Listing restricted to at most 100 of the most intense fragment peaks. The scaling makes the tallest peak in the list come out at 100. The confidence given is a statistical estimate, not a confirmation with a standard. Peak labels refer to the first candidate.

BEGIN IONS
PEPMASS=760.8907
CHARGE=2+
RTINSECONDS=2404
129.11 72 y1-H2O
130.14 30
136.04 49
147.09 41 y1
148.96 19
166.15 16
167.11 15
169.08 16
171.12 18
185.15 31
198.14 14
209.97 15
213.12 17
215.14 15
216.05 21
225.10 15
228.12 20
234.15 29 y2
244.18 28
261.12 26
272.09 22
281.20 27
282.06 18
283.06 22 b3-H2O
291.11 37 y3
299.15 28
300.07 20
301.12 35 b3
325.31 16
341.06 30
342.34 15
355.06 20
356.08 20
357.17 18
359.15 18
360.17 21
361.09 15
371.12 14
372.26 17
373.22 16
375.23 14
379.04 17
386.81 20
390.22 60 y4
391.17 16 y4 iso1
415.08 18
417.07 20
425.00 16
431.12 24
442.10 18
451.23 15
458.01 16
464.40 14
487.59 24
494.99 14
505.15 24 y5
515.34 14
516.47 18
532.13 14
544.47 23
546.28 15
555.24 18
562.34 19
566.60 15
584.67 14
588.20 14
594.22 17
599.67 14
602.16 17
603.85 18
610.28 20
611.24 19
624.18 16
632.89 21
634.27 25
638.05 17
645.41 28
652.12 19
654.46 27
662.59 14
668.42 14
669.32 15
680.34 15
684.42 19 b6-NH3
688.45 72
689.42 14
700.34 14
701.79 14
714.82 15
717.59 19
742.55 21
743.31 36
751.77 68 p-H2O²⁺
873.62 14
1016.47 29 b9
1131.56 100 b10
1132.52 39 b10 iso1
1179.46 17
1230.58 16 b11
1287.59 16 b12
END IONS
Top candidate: GSRIWTSIDDVGSK
ID confidence: confident
Competing matches: none close
Formula: C65H105N19O23; Monoisotopic mass: 1519.7631 Da; Mass error: +2.5 ppm; Explained intensity: 27%; Cleavages seen: 6 of 13; From protein: Basigin (BSG, A0A0B8RT65); Position in protein: 23-36; Protein's organism: Sus scrofa; Measured neutral mass: 1519.767 Da

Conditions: Sample from Sus scrofa domesticus. The study asks which proteins in seminal plasma extracellular vesicles relate to sperm motility in boars. Eight Duroc boars were split into high and low sperm motility groups (four each), and vesicle proteomes were compared by label-free LC-MS/MS alongside whole-transcriptome sequencing. Sample details: strain: Duroc; material: seminal plasma extracellular vesicles; method: nano-LC C18, Orbitrap Fusion Lumos, positive mode, data-dependent acquisition. Proteins were digested with trypsin. These are HCD spectra. Low-resolution MS/MS; allow 0.5 m/z on fragment masses.